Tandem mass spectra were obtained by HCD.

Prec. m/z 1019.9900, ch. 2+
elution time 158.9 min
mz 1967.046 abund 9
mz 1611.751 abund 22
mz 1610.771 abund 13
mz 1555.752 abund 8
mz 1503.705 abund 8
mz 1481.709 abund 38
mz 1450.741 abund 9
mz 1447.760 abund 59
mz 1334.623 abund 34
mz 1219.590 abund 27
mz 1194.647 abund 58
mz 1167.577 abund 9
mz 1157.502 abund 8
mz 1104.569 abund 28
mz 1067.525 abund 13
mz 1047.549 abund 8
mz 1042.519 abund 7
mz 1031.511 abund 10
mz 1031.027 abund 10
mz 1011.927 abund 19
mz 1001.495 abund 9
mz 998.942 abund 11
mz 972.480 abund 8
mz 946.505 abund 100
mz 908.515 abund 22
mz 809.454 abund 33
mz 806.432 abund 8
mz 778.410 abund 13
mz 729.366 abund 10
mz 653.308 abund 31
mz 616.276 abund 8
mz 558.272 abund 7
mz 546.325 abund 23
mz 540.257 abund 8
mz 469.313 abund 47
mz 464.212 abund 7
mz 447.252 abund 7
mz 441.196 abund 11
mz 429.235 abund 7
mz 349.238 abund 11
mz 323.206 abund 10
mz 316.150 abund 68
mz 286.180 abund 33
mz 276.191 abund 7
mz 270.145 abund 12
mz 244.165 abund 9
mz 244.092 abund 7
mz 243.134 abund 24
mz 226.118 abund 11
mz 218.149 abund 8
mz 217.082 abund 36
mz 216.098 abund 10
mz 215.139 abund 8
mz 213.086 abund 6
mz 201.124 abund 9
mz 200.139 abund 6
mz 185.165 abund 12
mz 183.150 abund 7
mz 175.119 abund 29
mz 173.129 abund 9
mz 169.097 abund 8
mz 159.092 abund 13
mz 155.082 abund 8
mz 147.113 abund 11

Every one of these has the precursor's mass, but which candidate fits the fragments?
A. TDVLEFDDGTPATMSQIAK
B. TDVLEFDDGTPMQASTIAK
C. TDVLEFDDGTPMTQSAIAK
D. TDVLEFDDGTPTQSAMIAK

TDVLEFDDGTPATMSQIAK (A).

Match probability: 99%
Peaks accounted for: 147.113 [y1] | 218.149 [y2] | 546.325 [y5] | 778.410 [y7] | 946.505 [y9] | 1047.549 [y10] | 1104.569 [y11] | 1219.590 [y12] | 1334.623 [y13] | 1481.709 [y14] | 217.082 [b2] | 316.150 [b3] | 429.235 [b4] | 558.272 [b5] | 200.139 [y2-H2O] | 201.124 [y2-NH3] | 270.145 [TPA internal] | 616.276 [PATMSQ internal]